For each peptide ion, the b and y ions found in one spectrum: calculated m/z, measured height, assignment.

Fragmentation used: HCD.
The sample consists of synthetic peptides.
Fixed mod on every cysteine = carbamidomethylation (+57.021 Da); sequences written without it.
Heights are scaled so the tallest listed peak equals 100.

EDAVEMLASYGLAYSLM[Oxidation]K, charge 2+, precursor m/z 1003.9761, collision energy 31
add_peak(147.1128, 10) y1
add_peak(245.0768, 32) b2
add_peak(294.1482, 40) y2
add_peak(316.1139, 100) b3
add_peak(407.2323, 24) y3
add_peak(415.1823, 45) b4
add_peak(494.2643, 72) y4
add_peak(544.2249, 41) b5
add_peak(657.3276, 44) y5
add_peak(675.2654, 29) b6
add_peak(728.3647, 49) y6
add_peak(788.3495, 18) b7
add_peak(841.4488, 14) y7
add_peak(859.3866, 13) b8
add_peak(898.4703, 70) y8
add_peak(946.4186, 2) b9
add_peak(1061.5336, 36) y9
add_peak(1148.5657, 67) y10
add_peak(1219.6028, 84) y11
add_peak(1332.6868, 29) y12
add_peak(1463.7273, 17) y13
add_peak(1592.7699, 10) y14

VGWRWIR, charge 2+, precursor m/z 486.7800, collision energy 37
add_peak(157.0972, 11) b2
add_peak(175.1190, 100) y1
add_peak(288.2030, 10) y2
add_peak(315.6954, 5) y4^2
add_peak(343.1765, 5) b3
add_peak(408.7350, 10) y5^2
add_peak(437.2458, 18) y6^2
add_peak(474.2823, 44) y3
add_peak(499.2776, 38) b4
add_peak(685.3569, 26) b5
add_peak(798.4410, 18) b6
add_peak(816.4628, 15) y5
add_peak(873.4842, 4) y6

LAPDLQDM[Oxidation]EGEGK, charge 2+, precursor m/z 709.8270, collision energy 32
add_peak(147.1128, 4) y1
add_peak(185.1284, 9) b2
add_peak(204.1343, 17) y2
add_peak(333.1768, 2) y3
add_peak(390.1983, 9) y4
add_peak(397.2082, 2) b4
add_peak(511.7266, 3) y9^2
add_peak(519.2409, 5) y5
add_peak(617.7664, 100) y11^2
add_peak(653.2850, 7) y12^2
add_peak(666.2763, 10) y6
add_peak(781.3033, 17) y7
add_peak(909.3618, 13) y8
add_peak(1022.4459, 14) y9
add_peak(1137.4729, 14) y10
add_peak(1234.5256, 11) y11

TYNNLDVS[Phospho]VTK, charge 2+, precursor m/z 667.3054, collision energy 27
add_peak(147.1128, 27) y1
add_peak(248.1605, 19) y2
add_peak(265.1183, 74) b2
add_peak(379.1612, 21) b3
add_peak(493.2041, 29) b4
add_peak(514.2272, 33) y4
add_peak(606.2882, 33) b5
add_peak(728.3226, 56) y6
add_peak(841.4067, 44) y7
add_peak(955.4496, 42) y8
add_peak(1069.4926, 100) y9

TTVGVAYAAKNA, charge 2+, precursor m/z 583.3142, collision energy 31
add_peak(203.1026, 78) b2
add_peak(204.0979, 22) y2
add_peak(302.1711, 4) b3
add_peak(332.1928, 51) y3
add_peak(359.1925, 38) b4
add_peak(403.2299, 41) y4
add_peak(458.2609, 10) b5
add_peak(474.2671, 41) y5
add_peak(529.2980, 4) b6
add_peak(637.3304, 60) y6
add_peak(692.3614, 6) b7
add_peak(708.3675, 85) y7
add_peak(763.3985, 4) b8
add_peak(807.4359, 19) y8
add_peak(864.4574, 100) y9
add_peak(963.5258, 57) y10

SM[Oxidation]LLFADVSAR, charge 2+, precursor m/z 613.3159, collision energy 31
add_peak(175.1190, 6) y1
add_peak(235.0747, 84) b2
add_peak(246.1561, 2) y2
add_peak(333.1881, 7) y3
add_peak(348.1588, 70) b3
add_peak(432.2565, 24) y4
add_peak(461.2428, 9) b4
add_peak(547.2834, 15) y5
add_peak(608.3112, 2) b5
add_peak(618.3206, 42) y6
add_peak(765.3890, 100) y7
add_peak(878.4730, 54) y8
add_peak(991.5571, 52) y9

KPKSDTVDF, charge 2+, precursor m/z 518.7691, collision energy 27
add_peak(166.0863, 49) y1
add_peak(226.1550, 7) b2
add_peak(281.1132, 84) y2
add_peak(329.1819, 2) b6^2
add_peak(354.2500, 3) b3
add_peak(378.7162, 6) b7^2
add_peak(380.1816, 1) y3
add_peak(436.2296, 100) b8^2
add_peak(454.7216, 2) y8^2
add_peak(556.3090, 5) b5
add_peak(657.3566, 13) b6
add_peak(756.4250, 87) b7
add_peak(811.3832, 5) y7
add_peak(871.4520, 50) b8
add_peak(908.4360, 21) y8

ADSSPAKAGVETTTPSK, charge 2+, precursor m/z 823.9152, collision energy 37
add_peak(147.1128, 22) y1
add_peak(187.0713, 18) b2
add_peak(234.1448, 41) y2
add_peak(274.1034, 9) b3
add_peak(331.1976, 100) y3
add_peak(432.2453, 15) y4
add_peak(458.1881, 3) b5
add_peak(559.8062, 5) y11^2
add_peak(634.3406, 8) y6
add_peak(643.8512, 3) y13^2
add_peak(657.3203, 4) b7
add_peak(728.3574, 8) b8
add_peak(763.3832, 8) y7
add_peak(785.3788, 5) b9
add_peak(884.4472, 6) b10
add_peak(919.4731, 21) y9
add_peak(990.5102, 19) y10
add_peak(1013.4898, 4) b11
add_peak(1118.6052, 5) y11
add_peak(1189.6423, 7) y12
add_peak(1286.6951, 10) y13

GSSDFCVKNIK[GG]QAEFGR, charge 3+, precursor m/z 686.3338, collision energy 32
add_peak(145.0608, 17) b2
add_peak(175.1190, 11) y1
add_peak(232.1404, 14) y2
add_peak(347.1198, 12) b4
add_peak(379.2088, 30) y3
add_peak(475.2462, 12) y7^2
add_peak(508.2514, 31) y4
add_peak(579.2885, 67) y5
add_peak(652.8571, 42) y10^2
add_peak(702.3913, 19) y11^2
add_peak(707.3471, 100) y6
add_peak(753.2872, 6) b7
add_peak(782.4067, 51) y12^2
add_peak(855.9409, 34) y13^2
add_peak(913.4543, 22) y14^2
add_peak(949.4850, 53) y7
add_peak(956.9703, 29) y15^2
add_peak(995.4251, 11) b9
add_peak(1062.5691, 22) y8
add_peak(1108.5092, 11) b10
add_peak(1176.6119, 42) y9
add_peak(1304.7069, 23) y10